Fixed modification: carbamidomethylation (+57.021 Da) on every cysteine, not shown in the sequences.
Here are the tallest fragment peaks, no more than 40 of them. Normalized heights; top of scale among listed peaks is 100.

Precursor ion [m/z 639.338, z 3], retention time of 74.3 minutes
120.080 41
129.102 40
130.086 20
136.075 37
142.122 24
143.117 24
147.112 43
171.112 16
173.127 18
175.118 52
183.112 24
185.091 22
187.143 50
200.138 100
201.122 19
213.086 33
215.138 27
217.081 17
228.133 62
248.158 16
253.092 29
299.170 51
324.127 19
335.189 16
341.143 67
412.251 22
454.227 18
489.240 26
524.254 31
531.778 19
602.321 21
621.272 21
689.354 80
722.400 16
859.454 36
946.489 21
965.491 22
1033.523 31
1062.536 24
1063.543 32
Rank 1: NIAIISEAASSGISLQADR
ID confidence: 0.99
Lower-ranked matches: nothing close
PTMs: none; Matched intensity: 39%; Bonds covered: 10 of 18; Neutral mass: 1914.992 Da
Annotation: 175.118 [y1], 489.240 [y4], 602.321 [y5], 689.354 [y6], 859.454 [y8], 946.489 [y9], 1033.523 [y10], 228.133 [b2], 299.170 [b3], 412.251 [b4], 200.138 [a2]

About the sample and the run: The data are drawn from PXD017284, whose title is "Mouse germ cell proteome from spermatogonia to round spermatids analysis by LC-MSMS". Biological source: Mus musculus. Proteomic profiling of mouse male germ cells isolated at nine sub-stages of spermatogenesis, from spermatogonia through meiosis to round spermatids. Each sample's peptides were split into five high-pH fractions and each fraction was analysed three times. Conditions of this sample: material: male germ cells; fraction: fraction 3. The digesting enzyme was trypsin. Fragmentation: HCD; instrument: Q Exactive HF.